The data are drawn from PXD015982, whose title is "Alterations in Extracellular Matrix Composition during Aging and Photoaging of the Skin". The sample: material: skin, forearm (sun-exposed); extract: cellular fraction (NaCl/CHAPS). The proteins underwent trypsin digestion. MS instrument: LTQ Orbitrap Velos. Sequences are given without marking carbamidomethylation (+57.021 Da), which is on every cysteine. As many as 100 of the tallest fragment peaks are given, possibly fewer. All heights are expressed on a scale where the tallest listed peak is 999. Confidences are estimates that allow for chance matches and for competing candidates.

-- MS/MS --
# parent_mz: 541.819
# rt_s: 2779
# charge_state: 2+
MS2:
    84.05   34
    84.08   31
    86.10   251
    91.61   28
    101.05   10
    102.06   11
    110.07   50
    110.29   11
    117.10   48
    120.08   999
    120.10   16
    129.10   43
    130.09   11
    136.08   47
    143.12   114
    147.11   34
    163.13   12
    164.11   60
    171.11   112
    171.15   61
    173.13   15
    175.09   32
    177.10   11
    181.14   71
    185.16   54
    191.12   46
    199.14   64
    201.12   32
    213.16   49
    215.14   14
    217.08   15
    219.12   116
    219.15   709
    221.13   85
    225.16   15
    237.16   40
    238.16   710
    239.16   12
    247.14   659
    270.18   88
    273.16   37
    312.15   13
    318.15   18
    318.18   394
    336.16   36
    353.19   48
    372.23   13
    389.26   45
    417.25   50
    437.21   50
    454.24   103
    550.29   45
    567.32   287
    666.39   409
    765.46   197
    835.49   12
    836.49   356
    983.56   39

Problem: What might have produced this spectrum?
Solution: VFAVVITDGR[+6.0201]
Match probability: 99%

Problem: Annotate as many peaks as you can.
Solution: 86.10 [immonium L/I] | 120.08 [immonium F] | 143.12 [int. AV-CO] | 163.13 [y1-H2O] | 164.11 [y1-NH3] | 171.11 [int. AV] | 171.15 [int. VV-CO] | 181.14 [y1] | 185.16 [int. VI-CO] | 199.14 [int. VV] | 213.16 [int. VI] | 215.14 [int. IT] | 217.08 [int. TD] | 219.15 [a2] | 221.13 [y2-NH3] | 238.16 [y2] | 247.14 [b2] | 270.18 [int. AVV] | 318.18 [b3] | 336.16 [y3-NH3] | 353.19 [y3] | 389.26 [a4] | 417.25 [b4] | 437.21 [y4-NH3] | 454.24 [y4] | 550.29 [y5-NH3] | 567.32 [y5] | 666.39 [y6] | 765.46 [y7] | 836.49 [y8] | 983.56 [y9]